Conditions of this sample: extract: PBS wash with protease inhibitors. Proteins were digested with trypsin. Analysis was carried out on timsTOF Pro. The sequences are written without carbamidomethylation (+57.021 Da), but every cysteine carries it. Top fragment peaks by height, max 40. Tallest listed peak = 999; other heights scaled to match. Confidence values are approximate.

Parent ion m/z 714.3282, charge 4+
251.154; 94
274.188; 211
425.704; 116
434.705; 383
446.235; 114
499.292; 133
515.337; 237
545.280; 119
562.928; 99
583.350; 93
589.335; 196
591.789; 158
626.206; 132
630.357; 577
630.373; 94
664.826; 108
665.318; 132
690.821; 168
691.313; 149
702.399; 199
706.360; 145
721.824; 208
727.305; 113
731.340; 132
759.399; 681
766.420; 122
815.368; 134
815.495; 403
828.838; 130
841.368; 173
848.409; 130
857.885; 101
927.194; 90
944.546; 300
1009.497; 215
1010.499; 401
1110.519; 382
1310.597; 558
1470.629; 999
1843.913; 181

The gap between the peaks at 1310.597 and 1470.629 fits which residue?
The gap is 160.032, which matches cysteine (C) with carbamidomethylation, residue mass 160.031.

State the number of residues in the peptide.
Residue count: 23.

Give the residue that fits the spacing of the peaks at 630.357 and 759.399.
A gap of 129.042 fits glutamate (E), residue mass 129.043.

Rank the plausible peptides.
HLSEYTHIEAECPFMSYEDLLNR, probability 0.99

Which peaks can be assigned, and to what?
y4 515.34, y5 630.36, y6 759.40, y8 1009.50, b2 251.15, b6 731.34, b7++ 434.71, b9 1110.52, b11 1310.60, b12 1470.63, b14++ 857.89, b7-H2O++ 425.70